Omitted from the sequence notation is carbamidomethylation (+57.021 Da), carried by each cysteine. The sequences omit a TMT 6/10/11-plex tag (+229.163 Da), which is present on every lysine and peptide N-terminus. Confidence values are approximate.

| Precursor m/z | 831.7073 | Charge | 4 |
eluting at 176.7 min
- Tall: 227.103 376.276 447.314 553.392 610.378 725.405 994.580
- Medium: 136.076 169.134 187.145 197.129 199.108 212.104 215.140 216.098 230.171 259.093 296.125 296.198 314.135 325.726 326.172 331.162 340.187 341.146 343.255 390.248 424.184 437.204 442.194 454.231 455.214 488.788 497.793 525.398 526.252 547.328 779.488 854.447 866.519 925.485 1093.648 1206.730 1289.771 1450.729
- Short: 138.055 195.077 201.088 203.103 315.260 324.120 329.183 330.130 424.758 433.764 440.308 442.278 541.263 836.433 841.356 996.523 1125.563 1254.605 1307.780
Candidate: LPIPESQVITINPELPVEEAAEDYAK (confidence 0.99)
PTMs: only the fixed ones
Elemental formula: C145[13C]8H245N31[15N]2O48
Mass error: +1.4 ppm
Matched intensity: 87%
Bond coverage: 19 of 25
From protein: 6-phosphogluconolactonase (PGLS, O95336)
Residues: 103-128
Observed mass: 3322.800 Da
Stretches of unproven order: P4-E5, I11-L15, P16-V17
Interpreted peaks:
  376.276 y1
  447.314 y2
  610.378 y3
  725.405 y4
  854.447 y5
  925.485 y6
  996.523 y7
  1125.563 y8
  1254.605 y9
  1450.729 y11
  343.255 b1
  440.308 b2
  553.392 b3
  779.488 b5
  866.519 b6
  994.580 b7
  1093.648 b8
  1206.730 b9
  1307.780 b10
  836.433 y5-H2O
  1289.771 b10-H2O
  315.260 a1
  525.398 a3
  169.134 internal PV-CO
  187.145 internal IT-CO
  197.129 internal PV
  199.108 internal PE-CO
  201.088 internal EA
  212.104 internal NP
  215.140 internal IT
  216.098 internal SQ
  227.103 internal PE
  259.093 internal EE
  296.125 internal PES-H2O
  314.135 internal PES
  326.172 internal PVE
  329.183 internal TIN
  330.130 internal EEA
  340.187 internal IPE
  341.146 internal NPE
  442.194 internal PESQ
  454.231 internal INPE
  455.214 internal PVEE
  526.252 internal PVEEA
  541.263 internal PESQV
  136.076 Y immonium
  230.171 tag ion

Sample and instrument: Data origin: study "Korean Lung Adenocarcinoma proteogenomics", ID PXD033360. Sample organism: Homo sapiens. Conditions of this sample: material: lung tissue; clinical group: never-smoker lung adenocarcinoma without EGFR or ALK alteration; extract: tryptic peptides, high-pH reversed-phase fraction, global proteome; fraction: 12. Digestion protease: trypsin. MS/MS on Q Exactive, fragmentation by HCD.